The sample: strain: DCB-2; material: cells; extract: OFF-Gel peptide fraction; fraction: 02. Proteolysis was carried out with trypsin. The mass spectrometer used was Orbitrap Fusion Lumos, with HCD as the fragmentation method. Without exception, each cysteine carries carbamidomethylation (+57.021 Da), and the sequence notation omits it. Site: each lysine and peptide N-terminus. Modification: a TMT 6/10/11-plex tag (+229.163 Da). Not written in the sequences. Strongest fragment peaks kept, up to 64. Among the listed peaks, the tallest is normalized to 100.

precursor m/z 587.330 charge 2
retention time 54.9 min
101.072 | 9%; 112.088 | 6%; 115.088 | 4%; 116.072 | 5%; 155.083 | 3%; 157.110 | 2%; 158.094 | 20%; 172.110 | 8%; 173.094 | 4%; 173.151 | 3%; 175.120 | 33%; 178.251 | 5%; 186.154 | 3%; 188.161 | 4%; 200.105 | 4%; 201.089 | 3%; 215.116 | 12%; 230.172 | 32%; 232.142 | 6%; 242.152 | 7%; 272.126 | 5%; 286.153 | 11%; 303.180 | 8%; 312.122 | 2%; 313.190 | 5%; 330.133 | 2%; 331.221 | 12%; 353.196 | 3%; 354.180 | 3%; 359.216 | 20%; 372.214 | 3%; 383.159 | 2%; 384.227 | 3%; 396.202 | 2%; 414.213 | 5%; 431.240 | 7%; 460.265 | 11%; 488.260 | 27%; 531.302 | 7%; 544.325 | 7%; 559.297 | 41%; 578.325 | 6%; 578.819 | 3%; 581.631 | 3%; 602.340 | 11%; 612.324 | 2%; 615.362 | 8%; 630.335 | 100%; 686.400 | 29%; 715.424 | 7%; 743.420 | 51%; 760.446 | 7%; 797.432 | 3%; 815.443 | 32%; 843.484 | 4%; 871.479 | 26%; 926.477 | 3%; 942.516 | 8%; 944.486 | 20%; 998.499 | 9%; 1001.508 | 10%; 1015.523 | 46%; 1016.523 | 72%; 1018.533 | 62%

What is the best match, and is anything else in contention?
EEAALQAGR - very high, 99%

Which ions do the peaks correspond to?
y1+ 175.120
y2+ 232.142
y3+ 303.180
y4+ 431.240
y5+ 544.325
y6+ 615.362
y7+ 686.400
y8+ 815.443
b1+ 359.216
b2+ 488.260
b3+ 559.297
b4+ 630.335
b5+ 743.420
b6+ 871.479
b7+ 942.516
y1-H2O+ 157.110
y1-NH3+ 158.094
y2-NH3+ 215.116
y3-NH3+ 286.153
y4-NH3+ 414.213
y8-H2O+ 797.432
b4-H2O+ 612.324
a1+ 331.221
a2+ 460.265
a3+ 531.302
a4+ 602.340
a5+ 715.424
a6+ 843.484
prec-H2O++ 578.325
prec-NH3++ 578.819
internal QA-CO 172.110
internal EA-CO 173.094
internal QA 200.105
internal EA 201.089
internal LQ 242.152
internal EAA 272.126
internal ALQ 313.190
internal AALQ 384.227
Q immonium 101.072
R-NH3 immonium 112.088
whole tag 230.172

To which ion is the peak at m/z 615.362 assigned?
At m/z 615.362 the ion is y6+, which denotes the last 6 residues (ALQAGR), charge 1+.